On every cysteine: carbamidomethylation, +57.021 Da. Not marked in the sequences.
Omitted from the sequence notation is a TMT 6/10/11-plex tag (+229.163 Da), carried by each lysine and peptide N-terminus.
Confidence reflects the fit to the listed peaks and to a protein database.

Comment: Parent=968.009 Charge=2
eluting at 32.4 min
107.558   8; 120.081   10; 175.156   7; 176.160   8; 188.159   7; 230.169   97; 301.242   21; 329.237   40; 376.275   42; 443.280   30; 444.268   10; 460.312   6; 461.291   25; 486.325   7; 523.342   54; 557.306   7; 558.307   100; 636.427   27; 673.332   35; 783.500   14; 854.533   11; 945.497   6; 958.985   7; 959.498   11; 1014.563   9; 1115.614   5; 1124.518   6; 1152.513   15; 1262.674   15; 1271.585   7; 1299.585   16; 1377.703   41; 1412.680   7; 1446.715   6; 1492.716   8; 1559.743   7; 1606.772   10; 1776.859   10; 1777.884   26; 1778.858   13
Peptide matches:
- VNN[Deamidated]DFTCAFIFK, probability 0.98
Elemental formula: C84[13C]8H137N17[15N]2O24S | Theoretical neutral mass: 1934.0014 Da | Intensity explained: 80% | Bonds covered: 11 of 11 | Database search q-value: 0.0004 | Neutral mass: 1934.003 Da
Fragment annotation: imm(F) 120.081; intact tag 230.169; a1 301.242; b1 329.237; y1 376.275; b2 443.280; y2 523.342; b3 558.307; y3 636.427; b4 673.332; y4 783.500; y5 854.533; parent-NH3²⁺ 959.498; y6 1014.563; y7 1115.614; a8 1124.518; b8 1152.513; y8 1262.674; a9 1271.585; b9 1299.585; y9 1377.703; b10 1412.680; b11 1559.743; y11 1606.772

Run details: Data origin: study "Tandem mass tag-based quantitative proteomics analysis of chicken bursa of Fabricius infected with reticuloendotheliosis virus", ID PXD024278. Organism: Gallus gallus. Bursa ground in liquid nitrogen, TCA/acetone precipitation, SDS lysis, trypsin digestion, TMT labelling and pooling, high-pH reversed-phase fractionation into 6 fractions; nanoLC (EASY-nLC 1000) Q Exactive Plus DDA. Sample details: strain: specific-pathogen-free chicken; material: bursa of Fabricius; fraction: 5. The proteins underwent trypsin digestion. Run on Q Exactive Plus, fragmented with HCD.